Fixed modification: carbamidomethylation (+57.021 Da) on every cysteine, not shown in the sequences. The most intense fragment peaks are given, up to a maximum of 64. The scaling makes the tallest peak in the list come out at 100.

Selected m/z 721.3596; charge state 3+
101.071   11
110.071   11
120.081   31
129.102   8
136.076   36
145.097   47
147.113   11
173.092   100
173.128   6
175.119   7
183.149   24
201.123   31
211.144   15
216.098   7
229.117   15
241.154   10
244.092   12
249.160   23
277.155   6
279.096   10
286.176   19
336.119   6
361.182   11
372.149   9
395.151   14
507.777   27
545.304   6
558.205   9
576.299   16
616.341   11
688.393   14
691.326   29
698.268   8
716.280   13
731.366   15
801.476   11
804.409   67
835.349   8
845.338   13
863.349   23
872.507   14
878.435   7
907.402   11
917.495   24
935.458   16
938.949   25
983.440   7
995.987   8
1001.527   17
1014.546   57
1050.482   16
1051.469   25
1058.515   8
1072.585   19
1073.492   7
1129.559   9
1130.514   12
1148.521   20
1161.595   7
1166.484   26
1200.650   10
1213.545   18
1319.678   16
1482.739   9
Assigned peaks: [(147.113, "y1"), (576.299, "y5"), (691.326, "y6"), (804.409, "y7"), (917.495, "y8"), (1014.546, "y9"), (507.777, "y9^2+"), (1319.678, "y12"), (1482.739, "y13"), (938.949, "y16^2+"), (173.092, "b2"), (286.176, "b3"), (1148.521, "b10"), (129.102, "y1-H2O"), (983.440, "b9-H2O"), (1130.514, "b10-H2O"), (145.097, "a2"), (183.149, "int IP-CO"), (211.144, "int IP"), (216.098, "int DQ-CO"), (244.092, "int DQ"), (395.151, "int PCH"), (716.280, "int PCHYGT"), (101.071, "Q immonium"), (110.071, "H immonium"), (120.081, "F immonium"), (136.076, "Y immonium")]
Interpretation: TAIPCHYGTFPIIDQTAEK
Probability: 99%
Mods: only the fixed ones
Theoretical neutral mass: 2161.0514 Da
Explained intensity: 59%
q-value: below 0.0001
Observed mass: 2161.057 Da
Further peaks fit a co-eluting peptide: EVYDGFDAAIGER [z=2] - y1 175.119, b2 229.117, y3 361.182, y5 545.304, y6 616.341, y7 731.366, y8 878.435, y9 935.458, y10 1050.482, y11 1213.545

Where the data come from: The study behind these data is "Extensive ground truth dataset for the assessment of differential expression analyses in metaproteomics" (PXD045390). Protease: trypsin. Run on Orbitrap Exploris 480, fragmented with HCD.